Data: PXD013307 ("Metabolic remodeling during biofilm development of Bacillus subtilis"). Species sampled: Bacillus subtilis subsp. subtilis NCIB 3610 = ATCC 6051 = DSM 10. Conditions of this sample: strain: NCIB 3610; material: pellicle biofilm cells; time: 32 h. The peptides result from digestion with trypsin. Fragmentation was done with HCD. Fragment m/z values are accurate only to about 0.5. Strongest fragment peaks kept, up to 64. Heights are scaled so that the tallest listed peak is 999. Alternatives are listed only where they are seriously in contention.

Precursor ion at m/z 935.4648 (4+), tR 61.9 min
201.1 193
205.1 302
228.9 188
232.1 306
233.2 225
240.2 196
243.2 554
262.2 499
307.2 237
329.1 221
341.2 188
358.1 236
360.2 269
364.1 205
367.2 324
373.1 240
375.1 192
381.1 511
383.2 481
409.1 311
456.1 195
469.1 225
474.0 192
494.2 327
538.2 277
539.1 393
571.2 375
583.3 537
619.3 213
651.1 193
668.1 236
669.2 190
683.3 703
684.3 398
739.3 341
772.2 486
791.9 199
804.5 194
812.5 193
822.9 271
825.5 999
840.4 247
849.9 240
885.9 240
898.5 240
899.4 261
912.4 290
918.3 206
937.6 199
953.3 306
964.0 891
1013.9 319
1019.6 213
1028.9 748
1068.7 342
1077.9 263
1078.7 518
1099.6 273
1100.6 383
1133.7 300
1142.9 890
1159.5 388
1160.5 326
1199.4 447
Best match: NQDNVFAETEQVAFHPGNVVPGIDFTNDPLLQGR (prob. 0.90)
Elemental formula: C165H248N46O54
Monoisotopic mass: 3737.8074 Da
Mass error: +6.1 ppm
Share of listed intensity explained: 17%
Cleavages seen: 9 of 33
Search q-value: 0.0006
Taxon: Bacillus subtilis
Residues the ladder does not order: N1-Q2, N4-V5, F6-E8, E10-T26, N27-D28, P29-L31, G33-R34
Marked peaks:
232.1,y2
243.2,b2
341.2,b3-NH3
358.1,b3
360.2,y3
571.2,b5
683.3,y6
684.3,y6 iso1
912.4,y8
918.3,b8
1019.6,b9